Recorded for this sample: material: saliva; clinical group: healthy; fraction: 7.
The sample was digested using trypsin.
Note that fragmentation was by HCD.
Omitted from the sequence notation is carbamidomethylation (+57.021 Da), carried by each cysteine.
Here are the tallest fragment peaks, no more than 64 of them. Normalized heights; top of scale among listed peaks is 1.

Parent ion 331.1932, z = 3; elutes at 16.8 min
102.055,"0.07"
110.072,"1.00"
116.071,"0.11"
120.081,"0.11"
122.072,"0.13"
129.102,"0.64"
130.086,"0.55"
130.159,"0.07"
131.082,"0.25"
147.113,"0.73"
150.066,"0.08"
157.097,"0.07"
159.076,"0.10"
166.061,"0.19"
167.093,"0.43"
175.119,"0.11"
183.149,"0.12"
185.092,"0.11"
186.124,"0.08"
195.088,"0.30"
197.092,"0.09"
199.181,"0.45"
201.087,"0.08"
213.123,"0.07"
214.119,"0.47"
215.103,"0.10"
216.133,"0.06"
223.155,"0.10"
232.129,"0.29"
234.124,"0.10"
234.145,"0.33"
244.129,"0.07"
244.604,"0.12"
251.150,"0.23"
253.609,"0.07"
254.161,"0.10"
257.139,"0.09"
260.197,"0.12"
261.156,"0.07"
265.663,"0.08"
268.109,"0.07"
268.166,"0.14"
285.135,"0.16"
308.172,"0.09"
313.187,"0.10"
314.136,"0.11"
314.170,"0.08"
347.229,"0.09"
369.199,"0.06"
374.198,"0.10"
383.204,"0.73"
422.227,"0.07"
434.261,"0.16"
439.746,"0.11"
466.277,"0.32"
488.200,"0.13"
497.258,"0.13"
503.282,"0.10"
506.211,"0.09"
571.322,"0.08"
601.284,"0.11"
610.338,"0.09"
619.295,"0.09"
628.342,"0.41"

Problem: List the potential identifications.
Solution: LLHGHSSLK, high, 99%

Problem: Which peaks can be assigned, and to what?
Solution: 147.113 y1 | 260.197 y2 | 347.229 y3 | 434.261 y4 | 571.322 y5 | 628.342 y6 | 383.204 y7 2+ | 439.746 y8 2+ | 129.102 y1-H2O | 130.086 y1-NH3 | 374.198 y7-H2O 2+ | 314.170 b6-H2O 2+ | 199.181 a2 | 308.172 internal-LHG | 110.072 imm. H

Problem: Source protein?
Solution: Leucine--tRNA ligase, mitochondrial (LARS2, Q15031), residues 320 to 328.

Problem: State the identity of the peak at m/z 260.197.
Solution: m/z 260.197 is due to y2, that is, the last 2 residues (LK), charge 1+.

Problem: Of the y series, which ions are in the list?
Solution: y1, y2, y3, y4, y5, y6, y7 and y8.